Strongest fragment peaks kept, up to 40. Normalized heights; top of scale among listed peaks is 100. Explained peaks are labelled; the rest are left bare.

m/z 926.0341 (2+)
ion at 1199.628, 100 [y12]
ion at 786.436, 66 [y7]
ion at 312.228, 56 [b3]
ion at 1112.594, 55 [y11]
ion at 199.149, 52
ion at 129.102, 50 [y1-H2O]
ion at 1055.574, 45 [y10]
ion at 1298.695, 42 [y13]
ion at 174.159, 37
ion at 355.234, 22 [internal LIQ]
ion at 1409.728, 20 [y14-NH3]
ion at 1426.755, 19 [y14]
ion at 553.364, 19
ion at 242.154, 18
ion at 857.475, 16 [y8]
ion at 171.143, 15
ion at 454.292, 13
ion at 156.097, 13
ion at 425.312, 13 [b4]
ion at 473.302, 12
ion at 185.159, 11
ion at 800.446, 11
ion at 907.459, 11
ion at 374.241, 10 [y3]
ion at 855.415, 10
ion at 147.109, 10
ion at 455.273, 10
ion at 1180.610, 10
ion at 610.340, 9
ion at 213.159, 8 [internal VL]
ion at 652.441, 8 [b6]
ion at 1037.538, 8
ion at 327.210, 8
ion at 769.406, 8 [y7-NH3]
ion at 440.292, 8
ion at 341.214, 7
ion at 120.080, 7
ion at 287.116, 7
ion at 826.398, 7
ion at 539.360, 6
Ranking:
1. VVLIQVSGPTAPTDVNIK (0.99)
PTMs: none | Elemental formula: C83H143N21O26 | Calculated mass: 1850.0513 Da | Mass error: +1.3 ppm | Share of listed intensity explained: 63% | Bond coverage: 9 of 17 | Observed mass: 1850.054 Da

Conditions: Digest: trypsin.